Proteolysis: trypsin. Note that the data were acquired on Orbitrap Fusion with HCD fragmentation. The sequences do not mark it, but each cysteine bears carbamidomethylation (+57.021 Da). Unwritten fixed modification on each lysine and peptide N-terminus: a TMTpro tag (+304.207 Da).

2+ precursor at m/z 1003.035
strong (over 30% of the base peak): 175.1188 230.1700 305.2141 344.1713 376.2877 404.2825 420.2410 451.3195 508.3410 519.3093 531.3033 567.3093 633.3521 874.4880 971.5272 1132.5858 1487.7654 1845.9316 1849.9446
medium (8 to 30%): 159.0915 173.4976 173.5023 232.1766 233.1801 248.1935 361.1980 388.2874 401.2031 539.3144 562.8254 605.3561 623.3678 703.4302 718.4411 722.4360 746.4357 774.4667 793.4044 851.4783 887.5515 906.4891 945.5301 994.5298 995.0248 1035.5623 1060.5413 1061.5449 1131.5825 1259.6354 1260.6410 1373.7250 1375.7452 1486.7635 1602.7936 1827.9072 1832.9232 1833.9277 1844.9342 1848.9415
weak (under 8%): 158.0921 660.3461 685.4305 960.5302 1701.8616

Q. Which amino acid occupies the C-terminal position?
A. R, arginine.

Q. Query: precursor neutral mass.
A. Mass (neutral) 2004.055 Da, computed as (m/z − 1.00728) × 2.

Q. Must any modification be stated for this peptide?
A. Nope.

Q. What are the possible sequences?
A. VDNIQAGELTEGIWR
Certainty: secure

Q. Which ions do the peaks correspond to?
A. 158.0921 (y1-NH3), 159.0915 (W immonium), 175.1188 (y1), 305.2141 (cleaved tag), 344.1713 (y2-NH3), 361.1980 (y2), 376.2877 (a1), 401.2031 (int. GELT), 404.2825 (b1), 519.3093 (b2), 531.3033 (y4), 605.3561 (a3), 633.3521 (b3), 660.3461 (y5), 718.4411 (a4), 746.4357 (b4), 874.4880 (b5), 945.5301 (b6), 994.5298 (prec-NH3++), 995.0248 (prec-NH3++ M+1), 1060.5413 (y9), 1061.5449 (y9 M+1), 1259.6354 (y11), 1486.7635 (y13)
Likely interfering peptide: DFPELTM[Oxidation]EVDGK, 2+, precursor 1003.03. Ions: 451.3195 (y1), 508.3410 (y2), 567.3093 (b2), 623.3678 (y3), 722.4360 (y4), 793.4044 (b4), 851.4783 (y5), 906.4891 (b5)